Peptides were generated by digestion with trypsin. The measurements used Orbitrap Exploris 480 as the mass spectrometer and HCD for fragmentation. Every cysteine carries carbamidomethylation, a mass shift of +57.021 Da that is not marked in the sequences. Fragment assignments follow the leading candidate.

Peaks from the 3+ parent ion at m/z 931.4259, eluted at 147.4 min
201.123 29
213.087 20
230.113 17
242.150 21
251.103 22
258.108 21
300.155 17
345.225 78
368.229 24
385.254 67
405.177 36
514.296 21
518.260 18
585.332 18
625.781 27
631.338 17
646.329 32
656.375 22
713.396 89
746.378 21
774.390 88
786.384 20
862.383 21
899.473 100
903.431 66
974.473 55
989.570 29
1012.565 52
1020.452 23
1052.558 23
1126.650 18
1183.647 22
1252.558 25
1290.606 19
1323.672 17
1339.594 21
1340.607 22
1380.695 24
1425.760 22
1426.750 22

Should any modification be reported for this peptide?
No, none.

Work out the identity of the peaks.
- 258.108: internal AEG
- 345.225: y3
- 405.177: b3
- 518.260: b4
- 646.329: y5
- 746.378: b6
- 774.390: y7
- 903.431: y8
- 974.473: y9
- 1252.558: y11
- 1290.606: b11
- 1339.594: y12
- 1340.607: y12 isotope

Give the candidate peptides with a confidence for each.
FEQLLDLCGVDYSDYAEGAWDGLR (0.99)